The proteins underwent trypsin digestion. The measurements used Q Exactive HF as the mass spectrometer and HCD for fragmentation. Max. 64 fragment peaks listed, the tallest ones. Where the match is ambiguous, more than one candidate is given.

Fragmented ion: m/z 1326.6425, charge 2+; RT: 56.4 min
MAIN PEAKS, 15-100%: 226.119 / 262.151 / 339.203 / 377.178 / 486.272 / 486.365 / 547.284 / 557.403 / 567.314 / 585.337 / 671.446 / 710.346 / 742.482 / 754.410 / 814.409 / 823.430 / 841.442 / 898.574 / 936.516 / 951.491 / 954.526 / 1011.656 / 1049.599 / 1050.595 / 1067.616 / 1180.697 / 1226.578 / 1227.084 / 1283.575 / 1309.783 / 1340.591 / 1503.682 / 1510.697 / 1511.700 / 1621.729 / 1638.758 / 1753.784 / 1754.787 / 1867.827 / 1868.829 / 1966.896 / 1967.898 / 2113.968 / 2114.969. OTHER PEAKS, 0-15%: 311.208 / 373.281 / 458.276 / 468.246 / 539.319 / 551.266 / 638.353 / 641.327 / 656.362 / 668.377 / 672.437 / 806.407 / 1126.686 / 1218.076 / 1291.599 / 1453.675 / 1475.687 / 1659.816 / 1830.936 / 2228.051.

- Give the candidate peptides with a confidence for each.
  TVPQIFVNDQGIGGC(+57.02)DQLYGLDSR (confidence 99%)

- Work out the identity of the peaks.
  y2 262.151, y3 377.178, y5 547.284, y6 710.346, y7 823.430, y8 951.491, y11 1283.575, y12 1340.591, y13 1453.675, y14 1510.697, y15 1638.758, y16 1753.784, y17 1867.827, y18 1966.896, y19 2113.968, y22++ 1226.578, b5 539.319, y7-NH3 806.407, y15-NH3 1621.729, y22-NH3++ 1218.076, b6-H2O 668.377, internal PQI 339.203, internal PQIF 486.272, internal PQIFV 585.337, y22++ isotope 1227.084, y14 isotope 1511.700, y16 isotope 1754.787, y17 isotope 1868.829, y18 isotope 1967.898, y19 isotope 2114.969

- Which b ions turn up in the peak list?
  b5.